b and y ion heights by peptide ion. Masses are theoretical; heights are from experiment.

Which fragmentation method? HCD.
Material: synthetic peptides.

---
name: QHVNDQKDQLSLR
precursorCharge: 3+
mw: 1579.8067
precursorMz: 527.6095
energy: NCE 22
x: [266.125,375.235,430.253,488.319,494.283,594.263,608.818,616.378,658.352,731.405]
rel: [20.0,20.0,10.0,10.0,100.0,20.0,80.0,20.0,100.0,40.0]
ann: ["b2","y3","y7^2+","y4","y8^2+","b5","y10^2+","y5","y11^2+","y6"]

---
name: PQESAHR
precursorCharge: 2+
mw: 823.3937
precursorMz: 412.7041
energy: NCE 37
x: [175.119,226.119,312.178,470.247,599.290,727.348]
rel: [100.0,25.0,9.0,34.0,58.0,46.0]
ann: ["y1","b2","y2","y4","y5","y6"]

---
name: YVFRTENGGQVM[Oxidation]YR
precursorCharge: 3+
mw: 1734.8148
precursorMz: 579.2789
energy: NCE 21
x: [175.119,263.139,292.647,338.182,356.676,385.187,398.703,413.697,455.725,470.719,484.235,485.218,512.746,566.309,576.775,584.286,626.309,663.815,712.345,737.349,769.366,786.883,796.399,826.388,910.442,940.431,967.463,1024.485,1152.543]
rel: [2.0,24.0,4.0,4.0,2.0,2.0,2.0,4.0,3.0,3.0,2.0,12.0,5.0,2.0,11.0,21.0,2.0,4.0,7.0,100.0,3.0,11.0,5.0,5.0,4.0,2.0,2.0,3.0,3.0]
ann: ["y1","b2","y4^2+","y2","y5^2+","y6^2+","b6^2+","y7^2+","b7^2+","y8^2+","b8^2+","y3","b9^2+","b4","b10^2+","y4","b11^2+","y11^2+","y5","y12^2+","y6","y13^2+","b6","y7","b7","y8","b8","b9","b10"]

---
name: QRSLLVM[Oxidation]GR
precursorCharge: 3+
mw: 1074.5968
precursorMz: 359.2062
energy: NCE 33
x: [175.119,186.603,232.140,239.626,285.167,372.199,379.176,474.276,478.244,485.283,591.328,598.367,697.436]
rel: [51.6,2.1,28.9,4.1,14.4,48.5,53.6,9.3,36.1,100.0,4.1,55.7,4.1]
ann: ["y1","b3^2+","y2","y4^2+","b2","b3","y3","y8^2+","y4","b4","y5","b5","b6"]

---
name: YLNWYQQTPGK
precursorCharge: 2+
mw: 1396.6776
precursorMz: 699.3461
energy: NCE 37
x: [147.113,204.134,277.155,301.187,391.198,402.235,530.293,577.277,658.352,821.415,1007.495,1121.537]
rel: [11.0,23.0,32.0,100.0,18.0,26.0,7.0,2.0,9.0,18.0,5.0,5.0]
ann: ["y1","y2","b2","y3","b3","y4","y5","b4","y6","y7","y8","y9"]

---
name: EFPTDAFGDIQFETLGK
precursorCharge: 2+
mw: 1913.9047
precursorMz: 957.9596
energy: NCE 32
x: [147.113,204.134,277.118,317.218,374.171,418.266,547.309,590.246,661.283,694.377,808.351,819.904,822.436,893.438,935.520,980.400,1050.547,1093.484,1107.568,1221.542,1254.636,1325.674,1440.701,1541.748,1638.801]
rel: [41.0,74.0,29.0,36.0,2.0,68.0,41.0,4.0,18.0,58.0,6.0,44.0,37.0,3.0,38.0,2.0,20.0,4.0,100.0,4.0,65.0,29.0,32.0,19.0,13.0]
ann: ["y1","y2","b2","y3","b3","y4","y5","b5","b6","y6","b7","y15^2+","y7","y16^2+","y8","b9","y9","b10","y10","b11","y11","y12","y13","y14","y15"]

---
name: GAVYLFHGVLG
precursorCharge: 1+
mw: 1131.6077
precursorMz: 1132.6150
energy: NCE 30
x: [228.134,391.198,482.272,504.282,629.341,651.350,742.425,788.409,845.430,905.488,944.499,1057.583]
rel: [29.0,31.0,100.0,46.0,33.0,25.0,18.0,56.0,86.0,12.0,89.0,35.0]
ann: ["b3","b4","y5","b5","y6","b6","y7","b7","b8","y8","b9","b10"]

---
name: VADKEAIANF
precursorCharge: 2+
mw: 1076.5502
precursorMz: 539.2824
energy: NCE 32
x: [166.086,171.113,280.129,286.140,351.166,414.235,543.277,614.314,727.398,792.425,798.436,907.452,912.479,978.489]
rel: [89.0,35.0,38.0,6.0,6.0,13.0,29.0,100.0,78.0,4.0,55.0,14.0,10.0,12.0]
ann: ["y1","b2","y2","b3","y3","b4","b5","b6","b7","y7","b8","y8","b9","y9"]

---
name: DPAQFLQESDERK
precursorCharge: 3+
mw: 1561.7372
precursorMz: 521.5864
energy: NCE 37
x: [147.113,213.087,284.124,303.214,317.661,412.183,432.257,446.212,502.754,547.283,559.251,576.288,634.315,672.335,675.836,763.358,891.417,1004.501,1151.569]
rel: [14.0,45.0,25.0,19.0,12.0,37.0,87.0,5.0,13.0,21.0,37.0,5.0,72.0,13.0,5.0,100.0,56.0,23.0,21.0]
ann: ["y1","b2","b3","y2","y5^2+","b4","y3","y7^2+","y8^2+","y4","b5","y9^2+","y5","b6","y11^2+","y6","y7","y8","y9"]

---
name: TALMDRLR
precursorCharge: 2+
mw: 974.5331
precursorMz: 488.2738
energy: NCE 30
x: [173.092,175.119,280.169,286.176,288.203,345.689,402.231,437.750,444.304,532.244,559.331,688.345,690.372,801.429,803.456]
rel: [100.0,80.8,4.4,38.2,19.1,8.8,55.9,39.7,52.9,13.2,10.3,32.3,20.6,25.0,17.6]
ann: ["b2","y1","y4^2+","b3","y2","y5^2+","y6^2+","y7^2+","y3","b5","y4","b6","y5","b7","y6"]